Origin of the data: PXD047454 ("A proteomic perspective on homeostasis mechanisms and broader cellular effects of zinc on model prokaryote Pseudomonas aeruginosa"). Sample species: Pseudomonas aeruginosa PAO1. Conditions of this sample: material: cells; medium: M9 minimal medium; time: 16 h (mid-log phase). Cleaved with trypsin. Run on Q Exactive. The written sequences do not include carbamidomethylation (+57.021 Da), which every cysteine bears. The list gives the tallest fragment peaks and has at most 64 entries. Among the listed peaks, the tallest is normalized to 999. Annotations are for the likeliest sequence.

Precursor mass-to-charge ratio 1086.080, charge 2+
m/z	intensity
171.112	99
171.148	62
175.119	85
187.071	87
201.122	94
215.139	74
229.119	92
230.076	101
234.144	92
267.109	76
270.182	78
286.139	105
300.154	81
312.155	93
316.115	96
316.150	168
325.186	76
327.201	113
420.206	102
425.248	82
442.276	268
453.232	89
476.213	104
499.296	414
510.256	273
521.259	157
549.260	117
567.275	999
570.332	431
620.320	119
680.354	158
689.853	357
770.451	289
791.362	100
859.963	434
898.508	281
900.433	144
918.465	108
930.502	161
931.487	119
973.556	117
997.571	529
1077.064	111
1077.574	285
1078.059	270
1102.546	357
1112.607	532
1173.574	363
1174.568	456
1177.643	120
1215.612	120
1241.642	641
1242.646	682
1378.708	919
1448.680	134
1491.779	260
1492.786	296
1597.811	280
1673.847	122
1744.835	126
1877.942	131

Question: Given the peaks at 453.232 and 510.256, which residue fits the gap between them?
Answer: Gap of 57.024 observed, consistent with residue mass 57.021 for glycine (G).

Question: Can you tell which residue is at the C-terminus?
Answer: Arginine, R.

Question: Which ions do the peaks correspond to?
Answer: 567.275 [b6+]; 1378.708 [y13+]; 1242.646 [y12+ iso1]; 1241.642 [y12+]; 1112.607 [y11+]; 997.571 [y10+]; 1174.568 [b11+]; 859.963 [y17++]; 570.332 [y6+]; 499.296 [y5+]; 689.853 [y13++]; 1492.786 [y14+ iso1]; 770.451 [y8+]; 1077.574 [prec-NH3++]; 898.508 [y9+]; 510.256 [b5+]; 442.276 [y4+]; 1491.779 [y14+]; 930.502 [b9+]; 680.354 [b7+]; 549.260 [b6-H2O+]; 1077.064 [prec-H2O++]; 286.139 [internal-LDG]; 230.076 [internal-DGG]; 171.112 [internal-GL]; 201.122 [internal-TV]; 229.119 [internal-LD]; 453.232 [b4+]; 175.119 [y1+]; 425.248 [y4-NH3+]; 267.109 [internal-HE]; 325.186 [internal-VAGP]

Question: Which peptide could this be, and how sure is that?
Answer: {"(pyro)-QLLDGGLLHEDVQTVAGPGLR": "secure"}

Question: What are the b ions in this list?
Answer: b4, b5, b6, b7, b9 and b11.

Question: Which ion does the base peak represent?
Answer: Assignment for m/z 567.275: b6+, i.e. the first 6 residues (QLLDGG), charge 1+.

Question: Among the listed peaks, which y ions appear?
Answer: y1, y4, y5, y6, y8, y9, y10, y11, y12, y13, y14 and y17.